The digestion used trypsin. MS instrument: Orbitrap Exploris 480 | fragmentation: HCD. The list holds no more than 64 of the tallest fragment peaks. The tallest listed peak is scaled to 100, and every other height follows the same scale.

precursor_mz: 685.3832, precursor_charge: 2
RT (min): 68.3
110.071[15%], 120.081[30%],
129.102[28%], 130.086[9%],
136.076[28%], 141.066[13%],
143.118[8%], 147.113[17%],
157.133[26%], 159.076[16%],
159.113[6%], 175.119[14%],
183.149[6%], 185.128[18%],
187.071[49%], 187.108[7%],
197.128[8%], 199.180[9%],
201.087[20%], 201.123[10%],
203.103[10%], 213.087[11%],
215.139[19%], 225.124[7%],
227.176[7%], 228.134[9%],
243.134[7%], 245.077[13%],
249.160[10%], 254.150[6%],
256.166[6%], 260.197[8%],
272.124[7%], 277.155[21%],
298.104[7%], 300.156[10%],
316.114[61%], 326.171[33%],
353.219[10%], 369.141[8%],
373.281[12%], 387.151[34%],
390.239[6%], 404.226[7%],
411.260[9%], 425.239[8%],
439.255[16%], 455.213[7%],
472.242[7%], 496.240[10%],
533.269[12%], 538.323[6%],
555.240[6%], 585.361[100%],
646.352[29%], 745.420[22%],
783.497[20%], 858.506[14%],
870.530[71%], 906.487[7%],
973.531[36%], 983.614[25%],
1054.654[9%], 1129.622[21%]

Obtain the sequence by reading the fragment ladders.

The neutral mass calculated from the precursor m/z 685.3832 and charge 2+ is 1368.752 Da.

y series (read from the C-terminus; start 19.018, water plus a proton):
y1 147.113: +128.095 = K
y2 260.197: +113.084 = L/I
y3 373.281: +113.084 = L/I
y5 585.361: +212.080 = a gap, perhaps D + P
y7 783.497: +198.136 = possibly V + V
y8 870.530: +87.033 = S
y9 983.614: +113.084 = L/I
y10 1054.654: +71.040 = A
From the last y ion up to MH+: 315.11 = a gap, perhaps E + W

b series (read from the N-terminus; start 1.007, a proton):
b? 187.071: +186.064 = a gap, perhaps W, or A + D, or E + G
b? 316.114: +129.043 = E
b? 387.151: +71.037 = A

Sequence with mass gaps: [186.064]EALS[198.136][212.080]LLK. Leu and Ile weigh the same, so both are written L.

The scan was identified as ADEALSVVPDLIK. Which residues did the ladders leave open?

AD accounts for the 186.064 gap (calc. 186.064).
VV accounts for the 198.136 gap (calc. 198.137).
PD accounts for the 212.080 gap (calc. 212.080).
Whole peptide: calculated 1368.750 Da, measured 1368.752.

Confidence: very strong
Interpreted peaks: y5 (585.361); y8 (870.530); b3 (316.114); b2 (187.071); b4 (387.151); int(PDL) (326.171); y1-H2O (129.102); int(AL-CO) (157.133); y9 (983.614); y7 (783.497); int(EA) (201.087); int(AL) (185.128); y1 (147.113); int(PDLI) (439.255); a2 (159.076); int(DE) (245.077); y3 (373.281); int(PD) (213.087); int(LS) (201.123); int(LI-CO) (199.180); y10 (1054.654); y1-NH3 (130.086); y2 (260.197); b4-H2O (369.141); int(VPDL) (425.239); int(VP) (197.128); int(SV) (187.108); b3-H2O (298.104); int(LI) (227.176); int(SV-CO) (159.113)
Apparently also in the isolation window: ELGVDLVIEATGR (2+, m/z 686.38): y1 (175.119); b2 (243.134); b3 (300.156); y4 (404.226); y5 (533.269); y6 (646.352); y7 (745.420); y8 (858.506); y9 (973.531); y11 (1129.622)